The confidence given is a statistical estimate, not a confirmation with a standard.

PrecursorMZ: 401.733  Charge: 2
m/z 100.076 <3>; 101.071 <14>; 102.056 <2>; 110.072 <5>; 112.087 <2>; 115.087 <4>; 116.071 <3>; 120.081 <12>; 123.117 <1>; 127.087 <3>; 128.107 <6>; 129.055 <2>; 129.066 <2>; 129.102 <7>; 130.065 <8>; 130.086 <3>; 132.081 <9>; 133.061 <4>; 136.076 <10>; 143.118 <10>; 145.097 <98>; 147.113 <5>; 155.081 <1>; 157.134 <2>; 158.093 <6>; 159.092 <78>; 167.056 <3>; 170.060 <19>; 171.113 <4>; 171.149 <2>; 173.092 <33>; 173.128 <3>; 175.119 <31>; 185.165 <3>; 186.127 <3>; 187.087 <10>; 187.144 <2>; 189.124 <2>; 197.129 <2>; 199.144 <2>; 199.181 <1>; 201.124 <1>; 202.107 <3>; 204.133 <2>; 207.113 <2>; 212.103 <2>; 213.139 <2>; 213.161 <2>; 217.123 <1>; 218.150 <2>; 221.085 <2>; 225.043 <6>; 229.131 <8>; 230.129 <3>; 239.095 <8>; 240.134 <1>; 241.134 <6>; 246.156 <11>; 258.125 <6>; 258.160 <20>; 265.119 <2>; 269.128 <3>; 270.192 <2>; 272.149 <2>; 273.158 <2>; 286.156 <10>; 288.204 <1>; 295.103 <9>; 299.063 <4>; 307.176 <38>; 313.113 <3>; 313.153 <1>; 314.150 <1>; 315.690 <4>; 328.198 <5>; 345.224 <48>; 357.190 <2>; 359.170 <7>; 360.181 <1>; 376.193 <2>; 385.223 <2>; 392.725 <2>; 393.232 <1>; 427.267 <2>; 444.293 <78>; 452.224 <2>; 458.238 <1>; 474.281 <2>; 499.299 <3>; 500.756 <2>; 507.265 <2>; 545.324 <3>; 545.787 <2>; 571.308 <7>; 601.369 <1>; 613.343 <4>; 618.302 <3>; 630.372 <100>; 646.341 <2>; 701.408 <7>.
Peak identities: {"175.119": "y1 +R", "246.156": "y2 +A", "345.224": "y3 +V", "444.293": "y4 +V", "630.372": "y5 +W", "315.690": "y5²⁺", "701.408": "y6 +A", "173.092": "b2 +TA", "359.170": "b3 +W", "458.238": "b4 +V", "158.093": "y1-NH3", "229.131": "y2-NH3", "328.198": "y3-NH3", "427.267": "y4-NH3", "613.343": "y5-NH3", "307.176": "y5-NH3²⁺", "155.081": "b2-H2O", "145.097": "a2", "392.725": "p-H2O²⁺", "143.118": "internal VA-CO", "171.113": "internal VA", "171.149": "internal VV-CO", "199.144": "internal VV", "230.129": "internal AW-CO", "258.125": "internal AW", "258.160": "internal WV-CO", "286.156": "internal WV", "357.190": "internal AWV", "385.223": "internal WVV", "112.087": "imm(R-NH3)", "159.092": "imm(W)"}
Candidates:
  TAWVVAR (99%)
Mods: none | Theoretical neutral mass: 801.4497 Da | Intensity explained: 71% | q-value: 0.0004

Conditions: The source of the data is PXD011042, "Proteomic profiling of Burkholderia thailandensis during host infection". The study covers Homo sapiens and Burkholderia thailandensis. Protein cleavage by trypsin. Instrument | Q Exactive.